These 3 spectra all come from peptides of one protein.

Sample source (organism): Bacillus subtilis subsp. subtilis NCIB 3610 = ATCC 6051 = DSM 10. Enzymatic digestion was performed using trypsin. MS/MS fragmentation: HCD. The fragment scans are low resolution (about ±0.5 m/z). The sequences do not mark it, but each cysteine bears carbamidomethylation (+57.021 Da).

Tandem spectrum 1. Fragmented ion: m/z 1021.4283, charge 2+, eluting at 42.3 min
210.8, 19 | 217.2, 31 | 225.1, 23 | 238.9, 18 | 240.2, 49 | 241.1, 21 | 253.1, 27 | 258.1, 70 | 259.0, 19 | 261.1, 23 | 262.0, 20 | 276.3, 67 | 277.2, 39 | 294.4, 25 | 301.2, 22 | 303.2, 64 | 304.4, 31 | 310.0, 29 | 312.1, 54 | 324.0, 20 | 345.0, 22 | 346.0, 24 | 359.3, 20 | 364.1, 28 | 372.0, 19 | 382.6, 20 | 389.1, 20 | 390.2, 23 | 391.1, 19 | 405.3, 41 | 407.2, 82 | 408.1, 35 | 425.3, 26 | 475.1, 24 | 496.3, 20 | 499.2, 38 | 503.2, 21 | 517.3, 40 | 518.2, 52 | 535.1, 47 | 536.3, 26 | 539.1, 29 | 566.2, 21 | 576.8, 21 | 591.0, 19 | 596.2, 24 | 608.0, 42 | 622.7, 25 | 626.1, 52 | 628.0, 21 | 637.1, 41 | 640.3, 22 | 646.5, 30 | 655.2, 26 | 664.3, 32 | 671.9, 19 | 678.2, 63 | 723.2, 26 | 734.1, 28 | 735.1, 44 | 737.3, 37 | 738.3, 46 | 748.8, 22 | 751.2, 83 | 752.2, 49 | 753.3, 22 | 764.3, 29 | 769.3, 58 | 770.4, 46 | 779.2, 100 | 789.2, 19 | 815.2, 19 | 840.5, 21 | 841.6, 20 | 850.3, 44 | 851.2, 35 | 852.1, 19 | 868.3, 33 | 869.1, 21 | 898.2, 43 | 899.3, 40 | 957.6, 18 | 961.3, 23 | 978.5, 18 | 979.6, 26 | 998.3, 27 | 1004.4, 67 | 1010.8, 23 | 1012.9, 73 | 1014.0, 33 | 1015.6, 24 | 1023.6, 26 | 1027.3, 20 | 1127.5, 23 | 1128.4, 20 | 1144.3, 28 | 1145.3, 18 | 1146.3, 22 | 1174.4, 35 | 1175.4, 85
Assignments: y2 = 276.3, b3 = 346.0, y3-17 = 390.2, y3 = 407.2, b5 = 517.3, y4 = 535.1, y5 = 664.3, b7-18 = 751.2, b7-18 M+1 = 752.2, b7 = 769.3, b8 = 868.3, y7 = 898.2, b9-17 = 998.3, b9 = 1015.6, y8 = 1027.3, b10 = 1144.3, b10 M+1 = 1145.3, y9 = 1174.4
Best match: ETDNGHDVFESFEQMEK (0.99)

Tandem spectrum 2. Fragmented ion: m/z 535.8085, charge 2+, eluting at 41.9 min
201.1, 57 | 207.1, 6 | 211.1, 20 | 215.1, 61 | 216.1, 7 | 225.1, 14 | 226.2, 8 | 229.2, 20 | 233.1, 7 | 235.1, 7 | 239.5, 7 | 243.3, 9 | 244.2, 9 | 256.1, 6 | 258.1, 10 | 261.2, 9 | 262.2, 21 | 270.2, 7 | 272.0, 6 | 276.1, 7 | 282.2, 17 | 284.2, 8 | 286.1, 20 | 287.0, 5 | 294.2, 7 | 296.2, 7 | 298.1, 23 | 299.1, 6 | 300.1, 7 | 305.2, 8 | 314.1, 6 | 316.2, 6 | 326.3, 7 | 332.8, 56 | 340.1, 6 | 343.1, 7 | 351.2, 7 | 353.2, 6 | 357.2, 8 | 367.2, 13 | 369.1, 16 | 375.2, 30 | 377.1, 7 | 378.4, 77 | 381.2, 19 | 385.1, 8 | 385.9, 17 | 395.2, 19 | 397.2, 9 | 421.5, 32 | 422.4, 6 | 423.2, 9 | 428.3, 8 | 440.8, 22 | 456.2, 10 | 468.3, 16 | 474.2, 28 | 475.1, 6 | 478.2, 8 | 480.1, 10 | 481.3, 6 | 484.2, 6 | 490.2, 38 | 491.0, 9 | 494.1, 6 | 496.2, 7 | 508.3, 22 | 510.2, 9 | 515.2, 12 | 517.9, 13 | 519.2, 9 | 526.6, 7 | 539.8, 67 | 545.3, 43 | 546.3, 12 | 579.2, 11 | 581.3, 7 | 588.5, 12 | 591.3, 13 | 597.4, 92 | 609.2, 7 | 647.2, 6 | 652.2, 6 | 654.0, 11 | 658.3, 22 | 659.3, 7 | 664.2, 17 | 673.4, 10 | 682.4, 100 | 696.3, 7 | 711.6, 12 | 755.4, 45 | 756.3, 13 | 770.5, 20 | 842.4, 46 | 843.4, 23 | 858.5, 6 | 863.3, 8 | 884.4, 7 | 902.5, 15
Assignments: a2 = 201.1, b2-18 = 211.1, b2 = 229.2, y2 = 262.2, b3-18 = 298.1, b3 = 316.2, y3-18 = 357.2, y3 = 375.2, y7(2+) = 378.4, a4 = 385.1, b4-18 = 395.2, y4-18 = 456.2, y4 = 474.2, y4 M+1 = 475.1, b5-18 = 508.3, y5 = 545.3, y5 M+1 = 546.3, b6-18 = 579.2, b6 = 597.4, y6 = 658.3, y6 M+1 = 659.3, b7 = 696.3, y7 = 755.4, y7 M+1 = 756.3, y8 = 842.4, y8 M+1 = 843.4
Best match: EVSPLAVIDK (0.99)

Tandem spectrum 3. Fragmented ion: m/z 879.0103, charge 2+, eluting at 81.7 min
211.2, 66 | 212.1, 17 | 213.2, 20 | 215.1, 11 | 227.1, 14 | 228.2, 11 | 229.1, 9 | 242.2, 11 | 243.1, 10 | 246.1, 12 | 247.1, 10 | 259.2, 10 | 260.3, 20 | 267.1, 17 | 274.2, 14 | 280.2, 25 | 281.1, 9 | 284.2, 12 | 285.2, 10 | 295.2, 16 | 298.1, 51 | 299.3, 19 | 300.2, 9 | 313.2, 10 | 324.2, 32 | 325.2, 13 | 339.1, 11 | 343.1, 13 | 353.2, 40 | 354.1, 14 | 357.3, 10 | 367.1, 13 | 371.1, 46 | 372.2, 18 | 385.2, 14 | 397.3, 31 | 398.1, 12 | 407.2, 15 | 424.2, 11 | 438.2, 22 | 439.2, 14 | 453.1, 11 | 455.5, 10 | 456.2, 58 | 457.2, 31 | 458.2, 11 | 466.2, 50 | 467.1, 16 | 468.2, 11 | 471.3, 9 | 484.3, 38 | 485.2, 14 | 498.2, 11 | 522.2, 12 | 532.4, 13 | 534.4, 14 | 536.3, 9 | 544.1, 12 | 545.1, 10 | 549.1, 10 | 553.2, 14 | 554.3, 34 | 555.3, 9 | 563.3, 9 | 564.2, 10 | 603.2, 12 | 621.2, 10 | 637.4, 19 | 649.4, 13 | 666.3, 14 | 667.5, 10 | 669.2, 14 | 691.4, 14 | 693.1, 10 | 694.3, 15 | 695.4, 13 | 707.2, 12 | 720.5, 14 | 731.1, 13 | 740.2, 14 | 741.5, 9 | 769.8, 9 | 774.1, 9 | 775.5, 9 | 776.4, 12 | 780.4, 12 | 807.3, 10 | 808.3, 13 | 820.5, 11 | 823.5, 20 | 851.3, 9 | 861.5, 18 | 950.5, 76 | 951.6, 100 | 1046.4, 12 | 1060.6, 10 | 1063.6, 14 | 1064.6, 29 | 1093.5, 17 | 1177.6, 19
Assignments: b2 = 211.2, y2-18 = 242.2, y2 = 260.3, b3-18 = 280.2, b3 = 298.1, y3 = 407.2, a4 = 456.2, b4-18 = 466.2, b4-18 M+1 = 467.1, b4 = 484.3, b4 M+1 = 485.2, y4-18 = 536.3, y4 = 554.3, y4 M+1 = 555.3, b5-18 = 563.3, y11(2+) = 637.4, b6 = 694.3, y13(2+) = 774.1, y8 = 950.5, y9 = 1063.6
Best match: LPSWPLLPIADFFLK (0.99)

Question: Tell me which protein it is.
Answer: Uncharacterized protein YqkD (yqkD, P54567).

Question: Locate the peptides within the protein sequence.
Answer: ETDNGHDVFESFEQMEK (41-57), LPSWPLLPIADFFLK (204-218), EVSPLAVIDK (227-236).

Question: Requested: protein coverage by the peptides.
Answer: 14%, that is 42 of 305 residues.